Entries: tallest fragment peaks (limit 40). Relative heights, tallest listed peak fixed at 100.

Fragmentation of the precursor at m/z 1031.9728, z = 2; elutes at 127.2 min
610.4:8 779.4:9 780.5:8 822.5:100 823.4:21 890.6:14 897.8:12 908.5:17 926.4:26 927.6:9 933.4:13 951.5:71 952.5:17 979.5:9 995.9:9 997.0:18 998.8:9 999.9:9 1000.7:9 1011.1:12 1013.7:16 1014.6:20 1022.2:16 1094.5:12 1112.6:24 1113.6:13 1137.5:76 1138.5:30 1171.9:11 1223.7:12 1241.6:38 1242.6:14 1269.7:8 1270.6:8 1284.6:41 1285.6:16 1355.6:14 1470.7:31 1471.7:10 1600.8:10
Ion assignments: 610.4: y5 | 822.5: y7 +PD | 951.5: y8 +E | 1137.5: y9 +W | 1284.6: y10 +F | 1355.6: y11 +A | 1470.7: y12 +D | 779.4: b7 | 926.4: b8 +F | 1112.6: b9 +W | 1241.6: b10 +E | 1600.8: b13 +PDF | 933.4: y8-H2O | 908.5: b8-H2O | 1094.5: b9-H2O | 823.4: y7 M+1 | 927.6: b8 M+1 | 952.5: y8 M+1 | 1113.6: b9 M+1 | 1138.5: y9 M+1 | 1242.6: b10 M+1 | 1285.6: y10 M+1 | 1471.7: y12 M+1
Possible sequences:
  TTQYVDAFWEPDFTNTK [0.99]
Molecular formula: C95H131N21O31
Precursor error: -0.5 ppm
Intensity explained: 76%
Bonds covered: 8 of 16
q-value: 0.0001
Observed mass: 2061.931 Da

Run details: The material is from Magallana gigas. Recorded for this sample: material: gill mitochondria; extract: phosphoprotein-enriched mitochondrial proteins. enzyme=trypsin. Ions fragmented via CID. Low-resolution MS/MS; allow 0.5 m/z on fragment masses.